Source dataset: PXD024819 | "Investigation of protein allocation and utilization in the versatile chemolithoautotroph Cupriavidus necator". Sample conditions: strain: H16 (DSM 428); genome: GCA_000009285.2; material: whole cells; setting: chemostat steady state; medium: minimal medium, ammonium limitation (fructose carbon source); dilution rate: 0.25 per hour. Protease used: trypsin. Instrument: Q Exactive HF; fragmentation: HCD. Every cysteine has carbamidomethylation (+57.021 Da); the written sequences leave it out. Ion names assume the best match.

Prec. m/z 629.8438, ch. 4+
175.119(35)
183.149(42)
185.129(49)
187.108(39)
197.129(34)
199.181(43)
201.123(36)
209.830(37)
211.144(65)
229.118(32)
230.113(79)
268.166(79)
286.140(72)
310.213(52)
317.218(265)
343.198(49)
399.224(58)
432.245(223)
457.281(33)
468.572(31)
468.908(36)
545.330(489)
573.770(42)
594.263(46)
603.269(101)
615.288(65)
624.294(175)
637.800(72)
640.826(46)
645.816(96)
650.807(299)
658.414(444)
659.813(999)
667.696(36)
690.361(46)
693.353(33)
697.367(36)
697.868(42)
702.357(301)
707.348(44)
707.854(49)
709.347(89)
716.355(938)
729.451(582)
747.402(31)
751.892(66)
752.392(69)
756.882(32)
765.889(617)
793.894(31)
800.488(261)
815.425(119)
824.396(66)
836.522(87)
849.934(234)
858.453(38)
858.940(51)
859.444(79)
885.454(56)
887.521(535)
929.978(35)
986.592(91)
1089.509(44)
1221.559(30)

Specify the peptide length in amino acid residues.
Residues: 24.

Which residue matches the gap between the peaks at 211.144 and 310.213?
The difference is 99.069, which corresponds to valine (V), residue mass 99.068.

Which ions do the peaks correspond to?
317.218 y3 | 432.245 y4 | 545.330 y5 | 658.414 y6 | 729.451 y7 | 800.488 y8 | 887.521 y9 | 986.592 y10 | 211.144 b2 | 310.213 b3 | 457.281 b4 | 824.396 b7 | 1089.509 b9 | 573.770 b10^2 | 624.294 b11^2 | 659.813 b12^2 | 716.355 b13^2 | 765.889 b14^2 | 815.425 b15^2 | 858.940 b16^2 | 929.978 b18^2 | 615.288 b11-H2O^2 | 650.807 b12-H2O^2 | 707.348 b13-H2O^2 | 756.882 b14-H2O^2 | 849.934 b16-H2O^2 | 885.454 b17-H2O^2 | 183.149 a2 | 185.129 int(AI) | 187.108 int(VS) | 197.129 int(PV) | 201.123 int(IN(+0.98)-CO) | 229.118 int(IN(+0.98)) | 230.113 int(GTA) | 286.140 int(IN(+0.98)G) | 343.198 int(GTAI) | 399.224 int(IIN(+0.98)G) | 707.854 b13-H2O^2 13C | 859.444 b16^2 13C

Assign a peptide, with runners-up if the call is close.
IPVFHDDQHGTAIVVSAAIIN(+0.98)GLK
Posterior probability: 0.99
Other contenders: none